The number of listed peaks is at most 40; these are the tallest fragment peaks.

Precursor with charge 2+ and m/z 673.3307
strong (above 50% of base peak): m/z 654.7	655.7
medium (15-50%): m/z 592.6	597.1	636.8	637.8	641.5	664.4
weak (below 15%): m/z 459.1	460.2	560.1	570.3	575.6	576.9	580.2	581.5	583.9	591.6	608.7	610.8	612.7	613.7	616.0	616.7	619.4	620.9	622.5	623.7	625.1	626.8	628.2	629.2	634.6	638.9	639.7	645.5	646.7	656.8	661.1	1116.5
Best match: DQSPKTDDSKPK (more likely than not)
Explained peaks:
mz,ion
664.4,precursor-H2O++
459.1,y4+
616.0,y11++

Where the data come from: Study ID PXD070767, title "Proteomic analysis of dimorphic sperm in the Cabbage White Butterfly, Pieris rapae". The sample was sourced from Pieris rapae rapae. Experimental condition: health: wild-caught adult male. The proteins were cleaved with trypsin. Which instrument and fragmentation? Orbitrap Fusion Lumos and CID. Low-resolution MS/MS; allow 0.5 m/z on fragment masses.